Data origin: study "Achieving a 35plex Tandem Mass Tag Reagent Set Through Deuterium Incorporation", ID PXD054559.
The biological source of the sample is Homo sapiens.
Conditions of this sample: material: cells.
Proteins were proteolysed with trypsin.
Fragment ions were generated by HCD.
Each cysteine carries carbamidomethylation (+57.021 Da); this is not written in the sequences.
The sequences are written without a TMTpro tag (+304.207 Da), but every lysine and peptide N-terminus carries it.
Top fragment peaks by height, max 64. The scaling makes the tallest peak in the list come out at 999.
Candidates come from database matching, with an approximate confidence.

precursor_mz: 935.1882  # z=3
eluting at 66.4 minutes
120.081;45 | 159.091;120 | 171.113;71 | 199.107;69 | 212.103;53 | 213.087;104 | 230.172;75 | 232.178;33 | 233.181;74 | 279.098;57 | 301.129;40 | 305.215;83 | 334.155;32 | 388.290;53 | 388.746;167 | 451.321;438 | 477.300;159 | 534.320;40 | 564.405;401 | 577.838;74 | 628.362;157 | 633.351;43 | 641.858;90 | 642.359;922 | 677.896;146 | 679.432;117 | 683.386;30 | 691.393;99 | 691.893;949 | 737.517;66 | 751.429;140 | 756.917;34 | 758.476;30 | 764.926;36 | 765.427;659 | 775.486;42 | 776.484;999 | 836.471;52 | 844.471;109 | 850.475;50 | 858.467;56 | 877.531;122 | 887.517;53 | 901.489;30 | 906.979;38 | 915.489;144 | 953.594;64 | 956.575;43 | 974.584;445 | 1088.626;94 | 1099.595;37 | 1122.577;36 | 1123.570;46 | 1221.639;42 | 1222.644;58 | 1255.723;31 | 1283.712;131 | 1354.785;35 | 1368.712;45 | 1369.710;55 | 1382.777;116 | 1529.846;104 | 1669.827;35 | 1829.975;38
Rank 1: KTDNSEVFWNPTPDIK 99%
Modifications: only the fixed ones; Chemical formula: C109[13C]21H202N24[15N]6O37; Monoisotopic mass: 2802.5374 Da; Explained intensity: 81%; Backbone bonds with an ion: 14 of 15; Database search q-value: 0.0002; Measured neutral mass: 2802.543 Da; Residues the ladder does not order: T2-D3
Peak labels: 451.321 [y1], 564.405 [y2], 679.432 [y3], 776.484 [y4], 388.746 [y4(2+)], 877.531 [y5], 974.584 [y6], 1088.626 [y7], 737.517 [b1], 953.594 [b3], 477.300 [b3(2+)], 534.320 [b4(2+)], 577.838 [b5(2+)], 1283.712 [b6], 642.359 [b6(2+)], 1382.777 [b7], 691.893 [b7(2+)], 1529.846 [b8], 765.427 [b8(2+)], 858.467 [b9(2+)], 1829.975 [b10], 915.489 [b10(2+)], 758.476 [y4-H2O], 956.575 [y6-H2O], 633.351 [b6-H2O(2+)], 683.386 [b7-NH3(2+)], 756.917 [b8-NH3(2+)], 906.979 [b10-NH3(2+)], 1255.723 [a6], 1354.785 [a7], 171.113 [int. PT-CO], 199.107 [int. PT], 212.103 [int. NP], 213.087 [int. PD], 301.129 [int. WN], 334.155 [int. FW], 120.081 [imm F], 159.091 [imm W], 305.215 [whole tag]